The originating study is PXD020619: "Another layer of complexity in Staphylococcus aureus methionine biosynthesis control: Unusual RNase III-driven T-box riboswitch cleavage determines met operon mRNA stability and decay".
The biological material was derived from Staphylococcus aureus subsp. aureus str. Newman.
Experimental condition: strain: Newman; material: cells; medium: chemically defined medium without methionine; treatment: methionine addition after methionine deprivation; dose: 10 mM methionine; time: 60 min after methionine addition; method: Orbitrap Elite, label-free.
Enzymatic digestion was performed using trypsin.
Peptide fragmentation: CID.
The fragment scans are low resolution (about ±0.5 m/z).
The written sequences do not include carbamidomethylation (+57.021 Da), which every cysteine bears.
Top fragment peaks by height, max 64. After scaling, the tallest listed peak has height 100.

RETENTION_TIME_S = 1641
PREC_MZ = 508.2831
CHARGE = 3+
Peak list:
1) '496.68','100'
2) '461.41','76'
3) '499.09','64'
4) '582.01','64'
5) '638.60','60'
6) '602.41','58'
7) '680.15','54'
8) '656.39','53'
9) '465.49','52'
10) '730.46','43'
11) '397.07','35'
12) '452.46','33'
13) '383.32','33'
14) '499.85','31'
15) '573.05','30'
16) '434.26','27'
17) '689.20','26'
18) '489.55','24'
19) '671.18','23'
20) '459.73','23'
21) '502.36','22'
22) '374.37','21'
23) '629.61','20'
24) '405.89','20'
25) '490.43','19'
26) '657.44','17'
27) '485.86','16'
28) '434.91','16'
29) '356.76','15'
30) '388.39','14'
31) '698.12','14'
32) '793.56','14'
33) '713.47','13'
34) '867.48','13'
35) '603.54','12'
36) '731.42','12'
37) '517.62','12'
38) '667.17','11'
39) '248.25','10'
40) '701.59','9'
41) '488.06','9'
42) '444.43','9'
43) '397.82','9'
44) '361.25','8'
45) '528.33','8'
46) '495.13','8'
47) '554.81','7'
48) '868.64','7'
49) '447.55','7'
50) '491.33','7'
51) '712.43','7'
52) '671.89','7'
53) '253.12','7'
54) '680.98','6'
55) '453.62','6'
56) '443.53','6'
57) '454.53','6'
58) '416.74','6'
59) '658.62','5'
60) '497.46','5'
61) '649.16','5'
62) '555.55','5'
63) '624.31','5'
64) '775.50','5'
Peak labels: y2 at 248.25 | y3 at 361.25 | b6-H2O²⁺ or b9³⁺ at 388.39 | b6²⁺ or b3-H2O at 397.07 | y7²⁺ at 434.26 | b7-H2O²⁺ at 452.46 | b7²⁺ at 461.41 | y11³⁺ at 465.49 | y4 or y8-H2O²⁺ at 489.55 | p-H2O³⁺ at 502.36 | b4 at 528.33 | y9²⁺ at 554.81 | b9-H2O²⁺ at 573.05 | b9²⁺ at 582.01 | y5 at 602.41 | y5 iso1 at 603.54 | b10-H2O²⁺ at 629.61 | b10²⁺ at 638.60 | b5 at 656.39 | b5 iso1 at 657.44 | b11²⁺ or y11-NH3²⁺ at 689.20 | y6-H2O at 712.43 | y6 at 730.46 | y6 iso1 at 731.42 | b6-H2O at 775.50 | b6 at 793.56 | y7 at 867.48 | y7 iso1 at 868.64
First choice: ERELQHQIQLTK
ID confidence: 0.99
Modified residues: none; Elemental formula: C65H111N21O21; Calculated monoisotopic mass: 1521.8263 Da; Precursor error: +0.7 ppm; Share of listed intensity explained: 55%; Bond coverage: 8 of 11; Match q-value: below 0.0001; Species: Staphylococcus aureus; Precursor neutral mass: 1521.827 Da; Residues whose order the peaks leave open: R2-E3, I8-Q9, T11-K12